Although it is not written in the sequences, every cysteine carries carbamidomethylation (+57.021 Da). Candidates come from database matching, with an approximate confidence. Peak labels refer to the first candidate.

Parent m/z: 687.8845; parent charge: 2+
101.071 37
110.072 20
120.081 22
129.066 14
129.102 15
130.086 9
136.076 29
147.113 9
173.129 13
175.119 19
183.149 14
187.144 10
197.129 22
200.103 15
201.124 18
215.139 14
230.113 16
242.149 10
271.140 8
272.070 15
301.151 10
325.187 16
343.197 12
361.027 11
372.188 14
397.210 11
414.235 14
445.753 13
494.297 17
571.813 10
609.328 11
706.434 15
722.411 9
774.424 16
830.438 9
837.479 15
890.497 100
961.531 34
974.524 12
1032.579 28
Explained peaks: 101.07: immonium Q; 120.08: immonium F; 129.10: y1-H2O; 130.09: y1-NH3; 147.11: y1; 173.13: SL-CO internal; 187.14: a2; 197.13: b2-H2O; 200.10: QA internal; 201.12: SL internal; 215.14: b2; 230.11: TQ internal; 271.14: QAA internal; 301.15: TQA internal; 325.19: b3-H2O; 343.20: b3; 372.19: TQAA internal; 397.21: b4-NH3; 414.24: b4; 445.75: y8²⁺; 494.30: y4; 571.81: y11-H2O²⁺; 609.33: y5; 722.41: y6; 890.50: y8; 961.53: y9; 1032.58: y10
First choice: LTQAAPALDFSLK
Posterior probability: 99%
Calculated monoisotopic mass: 1373.7555 Da
Bonds covered: 8 of 12
Species: Homo sapiens
Observed mass: 1373.754 Da

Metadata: This sample is of Homo sapiens origin. The sample: run type: fraction series; strain: Hep3B; material: cells; health: hepatocellular carcinoma; method: Q Exactive, data-dependent LC-MS/MS; fraction: fraction 12. Fragmentation was carried out by HCD.